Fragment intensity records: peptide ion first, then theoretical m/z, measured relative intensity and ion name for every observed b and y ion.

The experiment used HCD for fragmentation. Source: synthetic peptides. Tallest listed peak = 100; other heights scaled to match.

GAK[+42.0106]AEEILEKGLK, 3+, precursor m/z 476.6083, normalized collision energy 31
129.066 36 b2
147.113 28 y1
260.197 4 y2
299.171 75 b3
317.218 35 y3
344.224 18 y6++
370.208 7 b4
371.193 11 b7++
400.766 7 y7++
445.313 30 y4
465.287 14 y8++
529.808 20 y9++
565.327 100 y10++
574.356 64 y5
628.294 17 b6
650.380 51 y11++
687.440 89 y6
741.378 5 b7
800.524 38 y7
929.567 36 y8
1058.609 26 y9
1129.646 12 y10

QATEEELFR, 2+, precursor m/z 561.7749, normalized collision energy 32
175.119 34 y1
200.103 22 b2
301.151 4 b3
322.187 39 y2
435.271 42 y3
462.227 3 y7++
564.314 62 y4
693.357 92 y5
822.399 48 y6
923.447 100 y7
994.484 20 y8

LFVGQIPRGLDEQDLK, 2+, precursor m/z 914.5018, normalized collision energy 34
147.113 52 y1
260.197 71 y2
261.160 100 b2
360.228 12 b3
375.224 10 y3
503.282 7 y4
545.308 14 b5
632.325 15 y5
658.392 8 b6
734.891 12 y13++
747.352 5 y6
784.426 25 y14++
784.907 8 b14++
857.960 16 y15++
917.457 5 y8
1170.611 53 y10
1196.679 51 b11
1283.695 12 y11
1325.721 15 b12
1411.754 5 y12
1453.780 10 b13
1468.775 27 y13
1567.844 19 y14
1568.807 93 b14
1681.891 8 b15

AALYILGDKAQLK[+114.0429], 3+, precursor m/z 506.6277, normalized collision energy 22
143.081 30 b2
256.166 37 b3
261.156 37 y1
374.240 19 y2
408.732 9 y6++
419.229 27 b4
437.243 57 y7++
493.785 79 y8++
502.298 3 y3
508.792 2 b10++
532.313 24 b5
550.327 71 y9++
572.822 3 b11++
573.336 6 y4
631.859 100 y10++
645.397 15 b6
688.401 99 y11++
701.430 3 y5
702.419 18 b7
723.919 19 y12++
816.457 5 y6
817.445 2 b8
873.479 31 y7
945.540 1 b9
986.563 21 y8
1016.578 2 b10
1099.647 3 y9
1144.636 3 b11

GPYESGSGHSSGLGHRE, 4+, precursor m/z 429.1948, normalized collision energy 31
155.081 48 b2
221.114 3 y3++
249.625 3 y4++
318.145 8 b3
327.162 2 y9+++
346.169 2 y10+++
375.179 6 y11+++
378.193 7 y7++
394.187 6 y12+++
421.709 13 y8++
423.197 30 y13+++
447.187 1 b4
466.212 6 y14+++
480.196 4 b10++
490.239 3 y9++
498.242 2 y4
518.750 2 y10++
520.566 11 y15+++
562.266 14 y11++
590.776 12 y12++
634.292 100 y13++
698.814 35 y14++
755.379 13 y7
780.345 2 y15++
842.411 17 y8